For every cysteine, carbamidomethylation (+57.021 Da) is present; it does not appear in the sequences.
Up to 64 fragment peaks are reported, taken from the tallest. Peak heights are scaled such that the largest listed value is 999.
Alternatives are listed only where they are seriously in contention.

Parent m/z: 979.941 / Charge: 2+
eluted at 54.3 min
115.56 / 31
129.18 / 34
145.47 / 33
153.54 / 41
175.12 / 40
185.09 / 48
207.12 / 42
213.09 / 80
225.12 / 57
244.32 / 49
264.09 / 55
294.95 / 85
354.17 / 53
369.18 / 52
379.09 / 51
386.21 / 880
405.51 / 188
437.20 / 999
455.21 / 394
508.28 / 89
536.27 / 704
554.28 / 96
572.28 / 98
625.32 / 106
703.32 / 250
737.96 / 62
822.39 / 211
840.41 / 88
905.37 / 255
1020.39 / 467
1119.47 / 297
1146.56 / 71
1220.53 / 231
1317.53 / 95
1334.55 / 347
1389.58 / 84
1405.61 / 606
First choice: (pyro)-QLETVANTVDSDMGEPNR
P(correct): 99%
Mods: cyclisation to pyroglutamate on the N-terminus
Monoisotopic mass: 1957.8687 Da
Matched intensity: 86%
Source protein: tRNA (32-2'-O)-methyltransferase regulator THADA (THADA, Q6YHU6)
Species: Homo sapiens
Fragment ions:
115.56 / 31 ?
129.18 / 34 ?
145.47 / 33 ?
153.54 / 41 ?
175.12 / 40 y1+
185.09 / 48 ?
207.12 / 42 b2-H2O+
213.09 / 80 ?
225.12 / 57 b2+
244.32 / 49 ?
264.09 / 55 ?
294.95 / 85 ?
354.17 / 53 b3+
369.18 / 52 ?
379.09 / 51 ?
386.21 / 880 y3+
405.51 / 188 ?
437.20 / 999 b4-H2O+
455.21 / 394 b4+
508.28 / 89 ?
536.27 / 704 b5-H2O+
554.28 / 96 b5+
572.28 / 98 y5+
625.32 / 106 b6+
703.32 / 250 y6+
737.96 / 62 ?
822.39 / 211 b8-H2O+
840.41 / 88 b8+
905.37 / 255 y8+
1020.39 / 467 y9+
1119.47 / 297 y10+
1146.56 / 71 ?
1220.53 / 231 y11+
1317.53 / 95 y12-NH3+
1334.55 / 347 y12+
1389.58 / 84 ?
1405.61 / 606 y13+

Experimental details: Biological source: Homo sapiens. The proteins were cleaved with trypsin. The peptide ions were fragmented by HCD.